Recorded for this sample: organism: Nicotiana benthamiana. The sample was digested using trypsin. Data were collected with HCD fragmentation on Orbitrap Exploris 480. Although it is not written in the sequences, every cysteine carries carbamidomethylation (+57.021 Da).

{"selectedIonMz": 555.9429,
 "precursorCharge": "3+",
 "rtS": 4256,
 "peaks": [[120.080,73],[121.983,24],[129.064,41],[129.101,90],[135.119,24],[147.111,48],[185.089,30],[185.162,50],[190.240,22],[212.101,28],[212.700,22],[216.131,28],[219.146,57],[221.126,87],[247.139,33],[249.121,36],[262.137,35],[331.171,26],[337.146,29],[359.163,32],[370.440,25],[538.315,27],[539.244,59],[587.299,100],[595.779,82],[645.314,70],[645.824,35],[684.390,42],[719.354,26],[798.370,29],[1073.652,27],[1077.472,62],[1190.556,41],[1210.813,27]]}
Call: GATFVIDCSKPVEDK [confident, 99%]
Calculated mass: 1664.8080 Da | Matched intensity: 68% | Backbone bonds with an ion: 7 of 14
Labelled peaks:
m/z 120.080: imm F
m/z 129.064: b2
m/z 129.101: y1-H2O
m/z 147.111: y1
m/z 212.101: b3-H2O
m/z 216.131: SK internal
m/z 219.146: FV-CO internal
m/z 221.126: TF-CO internal
m/z 247.139: FV internal
m/z 249.121: TF internal
m/z 262.137: y2
m/z 359.163: b4-H2O
m/z 539.244: y9 2+
m/z 587.299: y5
m/z 595.779: y10 2+
m/z 645.314: y11 2+
m/z 1077.472: y9
m/z 1190.556: y10